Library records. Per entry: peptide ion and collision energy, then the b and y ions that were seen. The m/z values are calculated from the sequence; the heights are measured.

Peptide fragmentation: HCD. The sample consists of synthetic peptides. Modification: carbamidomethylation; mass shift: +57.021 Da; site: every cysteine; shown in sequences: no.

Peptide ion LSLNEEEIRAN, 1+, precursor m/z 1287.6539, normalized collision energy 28
(360.199, 13) (y3)
(473.283, 100) (y4)
(602.326, 52) (y5)
(731.368, 68) (y6)
(815.378, 21) (b7)
(860.411, 15) (y7)
(1084.563, 68) (b9)
(1087.538, 12) (y9)
(1155.600, 51) (b10)

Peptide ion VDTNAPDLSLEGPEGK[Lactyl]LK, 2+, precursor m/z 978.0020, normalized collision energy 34
(147.113, 63) (y1)
(316.150, 21) (b3)
(501.230, 26) (b5)
(800.451, 100) (y7)
(929.494, 30) (y8)
(1042.578, 25) (y9)
(1129.610, 37) (y10)
(1454.774, 88) (y13)

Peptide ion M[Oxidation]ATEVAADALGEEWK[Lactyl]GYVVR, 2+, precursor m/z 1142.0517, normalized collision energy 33
(175.119, 22) (y1)
(219.080, 50) (b2)
(274.187, 10) (y2)
(320.127, 16) (b3)
(373.256, 13) (y3)
(449.170, 27) (b4)
(536.319, 6) (y4)
(548.238, 14) (b5)
(593.341, 36) (y5)
(619.276, 9) (b6)
(690.313, 4) (b7)
(793.457, 19) (y6)
(805.340, 5) (b8)
(876.377, 6) (b9)
(979.536, 28) (y7)
(989.461, 1) (b10)
(1108.579, 25) (y8)
(1237.621, 16) (y9)
(1294.643, 100) (y10)
(1407.727, 40) (y11)
(1478.764, 50) (y12)
(1593.791, 38) (y13)
(1664.828, 43) (y14)
(1735.865, 57) (y15)
(1834.933, 13) (y16)
(1963.976, 3) (y17)

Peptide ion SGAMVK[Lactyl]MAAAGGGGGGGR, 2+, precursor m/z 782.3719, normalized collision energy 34
(145.061, 5) (b2)
(175.119, 11) (y1)
(216.098, 51) (b3)
(289.162, 2) (y3)
(346.183, 2) (y4)
(347.138, 30) (b4)
(403.205, 9) (y5)
(446.207, 15) (b5)
(460.222, 7) (b9^2+)
(460.226, 7) (y6)
(517.248, 7) (y7)
(574.269, 41) (y8)
(645.306, 45) (y9)
(646.323, 14) (b6)
(716.343, 55) (y10)
(777.363, 2) (b7)
(787.381, 78) (y11)
(918.421, 100) (y12)
(919.438, 32) (b9)
(1118.537, 90) (y13)
(1217.606, 26) (y14)
(1348.646, 3) (y15)

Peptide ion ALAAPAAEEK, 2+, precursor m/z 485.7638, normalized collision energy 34
(147.113, 5) (y1)
(185.128, 70) (b2)
(256.166, 47) (b3)
(276.155, 10) (y2)
(322.666, 27) (y6^2+)
(327.203, 3) (b4)
(358.185, 2) (y7^2+)
(405.198, 8) (y3)
(424.255, 1) (b5)
(476.235, 18) (y4)
(547.272, 11) (y5)
(644.325, 100) (y6)
(715.362, 27) (y7)
(786.399, 60) (y8)
(899.483, 1) (y9)

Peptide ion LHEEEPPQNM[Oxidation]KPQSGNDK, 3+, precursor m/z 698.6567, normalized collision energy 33
(147.113, 8) (y1)
(251.150, 100) (b2)
(262.140, 7) (y2)
(368.169, 5) (b6^2+)
(373.177, 3) (y7^2+)
(376.183, 3) (y3)
(380.193, 30) (b3)
(433.204, 7) (y4)
(437.225, 7) (y8^2+)
(509.235, 12) (b4)
(520.236, 12) (y5)
(567.764, 2) (y10^2+)
(638.278, 37) (b5)
(680.320, 10) (y12^2+)
(728.846, 87) (y13^2+)
(735.331, 11) (b6)
(745.348, 73) (y7)
(793.367, 4) (y14^2+)
(832.384, 3) (b7)
(857.889, 5) (y15^2+)
(873.442, 12) (y8)
(922.410, 24) (y16^2+)
(960.442, 6) (b8)
(1020.478, 5) (y9)
(1134.521, 7) (y10)
(1262.579, 2) (y11)
(1359.632, 7) (y12)
(1456.685, 2) (y13)

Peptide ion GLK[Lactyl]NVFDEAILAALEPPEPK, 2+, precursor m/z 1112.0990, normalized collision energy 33
(147.113, 1) (y1)
(171.113, 2) (b2)
(244.166, 10) (y2)
(371.229, 13) (b3)
(373.208, 1) (y3)
(470.261, 6) (y4)
(485.272, 4) (b4)
(567.314, 100) (y5)
(584.340, 7) (b5)
(696.356, 5) (y6)
(731.409, 1) (b6)
(809.440, 4) (y7)
(846.436, 1) (b7)
(880.477, 8) (y8)
(951.515, 8) (y9)
(975.478, 1) (b8)
(1046.515, 1) (b9)
(1064.599, 10) (y10)
(1159.599, 1) (b10)
(1177.683, 5) (y11)
(1248.720, 4) (y12)
(1272.683, 1) (b11)
(1343.721, 1) (b12)
(1377.762, 2) (y13)
(1492.789, 4) (y14)
(1639.858, 6) (y15)
(1738.926, 1) (y16)
(1852.969, 1) (y17)

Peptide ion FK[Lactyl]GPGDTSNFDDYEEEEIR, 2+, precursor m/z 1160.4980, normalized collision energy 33
(175.119, 72) (y1)
(288.203, 40) (y2)
(348.192, 44) (b2)
(405.213, 20) (b3)
(417.246, 30) (y3)
(546.288, 23) (y4)
(675.331, 39) (y5)
(804.373, 34) (y6)
(967.437, 100) (y7)
(1082.464, 75) (y8)
(1197.491, 67) (y9)
(1344.559, 60) (y10)
(1458.602, 33) (y11)
(1545.634, 43) (y12)
(1646.682, 40) (y13)

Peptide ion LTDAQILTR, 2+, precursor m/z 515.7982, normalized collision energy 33
(175.119, 17) (y1)
(215.139, 22) (b2)
(276.167, 10) (y2)
(330.166, 7) (b3)
(351.219, 1) (y6^2+)
(389.251, 19) (y3)
(401.203, 2) (b4)
(459.256, 1) (y8^2+)
(502.335, 26) (y4)
(529.262, 3) (b5)
(630.393, 25) (y5)
(642.346, 1) (b6)
(701.430, 46) (y6)
(816.457, 100) (y7)
(917.505, 51) (y8)

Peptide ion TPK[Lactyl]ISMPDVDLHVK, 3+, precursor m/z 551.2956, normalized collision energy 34
(147.113, 54) (y1)
(199.108, 17) (b2)
(246.181, 20) (y2)
(300.174, 10) (b5^2+)
(355.713, 12) (y6^2+)
(383.240, 48) (y3)
(399.224, 33) (b3)
(461.753, 69) (y8^2+)
(496.324, 57) (y4)
(512.308, 50) (b4)
(599.340, 97) (b5)
(611.351, 89) (y5)
(710.420, 67) (y6)
(730.380, 48) (b6)
(825.446, 88) (y7)
(922.499, 100) (y8)
(942.460, 25) (b8)

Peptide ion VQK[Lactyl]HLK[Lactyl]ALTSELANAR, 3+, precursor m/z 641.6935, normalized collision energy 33
(175.119, 11) (y1)
(228.134, 10) (b2)
(246.156, 5) (y2)
(272.664, 1) (y5^2+)
(283.158, 1) (b4^2+)
(337.185, 1) (y6^2+)
(360.199, 18) (y3)
(380.701, 1) (y7^2+)
(428.250, 7) (b3)
(431.236, 60) (y4)
(439.758, 24) (b6^2+)
(475.277, 23) (b7^2+)
(531.819, 4) (b8^2+)
(544.320, 69) (y5)
(565.309, 13) (b4)
(582.343, 6) (b9^2+)
(625.859, 1) (b10^2+)
(673.363, 41) (y6)
(678.393, 18) (b5)
(690.380, 1) (b11^2+)
(748.415, 6) (y13^2+)
(760.395, 96) (y7)
(839.462, 4) (b14^2+)
(848.473, 9) (y14^2+)
(861.442, 100) (y8)
(878.509, 29) (b6)
(912.502, 2) (y15^2+)
(949.547, 56) (b7)
(974.527, 23) (y9)
(1045.564, 22) (y10)
(1062.631, 15) (b8)
(1163.678, 3) (b9)
(1245.680, 6) (y11)
(1358.764, 6) (y12)
(1379.753, 2) (b11)
(1495.823, 1) (y13)